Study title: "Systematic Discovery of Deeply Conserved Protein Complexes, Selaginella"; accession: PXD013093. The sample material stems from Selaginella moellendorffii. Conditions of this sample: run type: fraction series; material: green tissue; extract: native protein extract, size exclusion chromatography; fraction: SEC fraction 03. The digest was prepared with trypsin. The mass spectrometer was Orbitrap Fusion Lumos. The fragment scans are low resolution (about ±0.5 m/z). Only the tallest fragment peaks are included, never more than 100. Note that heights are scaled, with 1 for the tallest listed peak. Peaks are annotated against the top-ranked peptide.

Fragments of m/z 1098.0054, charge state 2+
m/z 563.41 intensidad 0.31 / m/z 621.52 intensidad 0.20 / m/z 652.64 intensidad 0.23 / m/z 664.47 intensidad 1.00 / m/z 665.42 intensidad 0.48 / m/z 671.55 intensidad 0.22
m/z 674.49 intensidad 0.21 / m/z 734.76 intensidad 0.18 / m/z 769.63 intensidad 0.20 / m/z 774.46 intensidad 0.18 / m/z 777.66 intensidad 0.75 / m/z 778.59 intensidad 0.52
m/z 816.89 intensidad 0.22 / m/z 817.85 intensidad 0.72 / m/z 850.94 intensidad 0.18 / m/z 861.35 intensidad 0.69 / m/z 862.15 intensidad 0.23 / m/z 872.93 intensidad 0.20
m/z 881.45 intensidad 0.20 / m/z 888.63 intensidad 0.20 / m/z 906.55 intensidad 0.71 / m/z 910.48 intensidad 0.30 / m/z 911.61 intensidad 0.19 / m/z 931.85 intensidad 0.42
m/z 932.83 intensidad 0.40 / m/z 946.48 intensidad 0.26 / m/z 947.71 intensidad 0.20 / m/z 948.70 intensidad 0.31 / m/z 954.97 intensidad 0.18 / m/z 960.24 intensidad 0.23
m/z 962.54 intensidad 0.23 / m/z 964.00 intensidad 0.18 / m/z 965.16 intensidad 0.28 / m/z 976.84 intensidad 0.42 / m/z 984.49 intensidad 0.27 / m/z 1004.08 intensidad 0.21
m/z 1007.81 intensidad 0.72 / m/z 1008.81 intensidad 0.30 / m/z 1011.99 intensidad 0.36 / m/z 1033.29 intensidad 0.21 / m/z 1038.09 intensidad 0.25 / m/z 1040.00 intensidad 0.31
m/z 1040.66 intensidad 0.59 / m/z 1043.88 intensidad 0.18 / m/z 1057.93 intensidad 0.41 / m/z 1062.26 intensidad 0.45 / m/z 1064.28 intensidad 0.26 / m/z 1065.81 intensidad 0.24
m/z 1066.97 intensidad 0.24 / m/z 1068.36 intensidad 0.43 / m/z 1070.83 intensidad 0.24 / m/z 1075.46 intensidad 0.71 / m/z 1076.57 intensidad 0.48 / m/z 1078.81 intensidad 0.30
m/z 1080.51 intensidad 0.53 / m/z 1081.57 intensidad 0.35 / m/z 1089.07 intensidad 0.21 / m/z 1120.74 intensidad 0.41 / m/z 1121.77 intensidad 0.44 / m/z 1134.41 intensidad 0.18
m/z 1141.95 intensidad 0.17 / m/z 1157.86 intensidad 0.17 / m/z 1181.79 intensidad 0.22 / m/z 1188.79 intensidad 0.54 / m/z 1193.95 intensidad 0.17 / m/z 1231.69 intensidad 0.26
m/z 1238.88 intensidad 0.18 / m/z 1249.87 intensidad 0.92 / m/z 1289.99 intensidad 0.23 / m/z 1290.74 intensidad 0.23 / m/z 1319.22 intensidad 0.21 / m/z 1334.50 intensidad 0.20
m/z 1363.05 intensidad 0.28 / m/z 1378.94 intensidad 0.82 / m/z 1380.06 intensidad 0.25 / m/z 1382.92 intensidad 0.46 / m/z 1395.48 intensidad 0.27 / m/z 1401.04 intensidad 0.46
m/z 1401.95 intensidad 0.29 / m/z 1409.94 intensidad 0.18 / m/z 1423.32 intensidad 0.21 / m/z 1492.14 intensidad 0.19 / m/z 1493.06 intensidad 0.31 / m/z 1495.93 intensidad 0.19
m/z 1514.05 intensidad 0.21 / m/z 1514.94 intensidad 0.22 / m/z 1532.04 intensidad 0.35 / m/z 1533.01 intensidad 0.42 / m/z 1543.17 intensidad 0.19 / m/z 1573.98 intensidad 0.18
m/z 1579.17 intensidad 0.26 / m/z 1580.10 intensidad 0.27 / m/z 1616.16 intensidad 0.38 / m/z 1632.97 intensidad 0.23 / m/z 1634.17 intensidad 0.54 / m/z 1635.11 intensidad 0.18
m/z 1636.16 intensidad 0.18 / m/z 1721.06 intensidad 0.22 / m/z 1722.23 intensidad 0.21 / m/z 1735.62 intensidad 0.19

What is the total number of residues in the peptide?
Residue count: 20.

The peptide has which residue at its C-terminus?
Lysine, written K.

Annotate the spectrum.
m/z 563.41: y5
m/z 664.47: y6
m/z 777.66: y7
m/z 906.55: y8
m/z 1007.81: y9
m/z 1120.74: y10
m/z 1249.87: y11
m/z 1378.94: y12
m/z 1492.14: y13
m/z 1579.17: y14
m/z 817.85: b8
m/z 1188.79: b11
m/z 1289.99: b12
m/z 1532.04: b14
m/z 1632.97: b15
m/z 888.63: y8-H2O
m/z 1514.05: b14-H2O
m/z 665.42: y6 isotope
m/z 1008.81: y9 isotope
m/z 1380.06: y12 isotope
m/z 1533.01: b14 isotope
m/z 1580.10: y14 isotope

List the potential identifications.
STLADESLEELTEITGDEDK
Certainty: near certain
Runners-up: nothing close